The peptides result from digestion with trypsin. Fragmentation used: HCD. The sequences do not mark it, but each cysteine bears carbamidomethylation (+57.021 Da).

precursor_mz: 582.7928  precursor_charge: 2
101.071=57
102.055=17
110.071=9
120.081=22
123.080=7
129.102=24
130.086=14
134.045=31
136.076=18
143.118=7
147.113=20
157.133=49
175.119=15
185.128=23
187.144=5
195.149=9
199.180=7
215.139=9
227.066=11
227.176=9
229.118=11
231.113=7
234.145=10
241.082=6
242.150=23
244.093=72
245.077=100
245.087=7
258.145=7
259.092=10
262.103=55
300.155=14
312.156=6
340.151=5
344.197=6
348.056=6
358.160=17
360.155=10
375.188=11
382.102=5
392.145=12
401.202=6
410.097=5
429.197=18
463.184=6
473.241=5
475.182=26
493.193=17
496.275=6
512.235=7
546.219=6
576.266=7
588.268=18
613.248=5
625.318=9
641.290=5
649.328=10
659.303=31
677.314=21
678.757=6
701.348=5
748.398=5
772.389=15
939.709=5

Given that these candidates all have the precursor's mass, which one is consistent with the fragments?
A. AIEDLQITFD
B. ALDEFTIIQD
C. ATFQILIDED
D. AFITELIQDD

Option B, ALDEFTIIQD. Counting the matched b and y ions gives 3 for A, 8 for B, 1 for C and 1 for D.

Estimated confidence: 99%
Marked peaks: imm Q at 101.071; imm E at 102.055; imm F at 120.081; y1 at 134.045; a2 at 157.133; b2 at 185.128; int. TI-28 at 187.144; int. II-28 at 199.180; int. TI at 215.139; int. II at 227.176; int. LD at 229.118; int. IQ at 242.150; y2-18 at 244.093; y2-17 at 245.077; y2 at 262.103; b3 at 300.155; y3-17 at 358.160; y3 at 375.188; int. DEF at 392.145; a4 at 401.202; b4 at 429.197; int. DEFT at 493.193; b5 at 576.266; b6-18 at 659.303; b6 at 677.314; b7-18 at 772.389